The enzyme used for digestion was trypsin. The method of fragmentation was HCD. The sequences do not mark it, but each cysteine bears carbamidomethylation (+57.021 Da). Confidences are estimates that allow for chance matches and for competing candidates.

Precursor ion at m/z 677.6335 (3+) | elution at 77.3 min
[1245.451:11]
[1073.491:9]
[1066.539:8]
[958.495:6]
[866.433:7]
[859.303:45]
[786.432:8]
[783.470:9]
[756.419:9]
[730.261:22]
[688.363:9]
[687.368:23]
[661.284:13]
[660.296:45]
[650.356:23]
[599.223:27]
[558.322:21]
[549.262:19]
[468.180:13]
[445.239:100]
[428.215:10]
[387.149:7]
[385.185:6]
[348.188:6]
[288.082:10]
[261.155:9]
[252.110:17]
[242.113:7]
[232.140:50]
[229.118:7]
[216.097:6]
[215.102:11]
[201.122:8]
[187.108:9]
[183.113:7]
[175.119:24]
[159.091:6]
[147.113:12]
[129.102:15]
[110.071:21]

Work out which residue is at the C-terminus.
It is lysine (K).

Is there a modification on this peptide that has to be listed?
No, there is none to report.

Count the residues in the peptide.
Peptide length = 18 residues.

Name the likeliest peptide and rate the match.
1) NHTDMMEVDGDVEIPSNK (confidence 99%)

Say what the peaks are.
{"147.113": "y1 +K", "261.155": "y2 +N", "348.188": "y3 +S", "445.239": "y4 +P", "558.322": "y5 +I", "687.368": "y6 +E", "786.432": "y7 +V", "958.495": "y9 +GD", "1073.491": "y10 +D", "252.110": "b2 +NH", "468.180": "b4 +TD", "599.223": "b5 +M", "730.261": "b6 +M", "859.303": "b7 +E", "1245.451": "b11", "129.102": "y1-H2O", "428.215": "y4-NH3", "187.108": "int. VD-CO", "201.122": "int. EV-CO", "215.102": "int. VD", "229.118": "int. EV", "288.082": "int. DGD", "387.149": "int. VDGD", "110.071": "imm. H"}

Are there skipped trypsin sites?
Count: 0.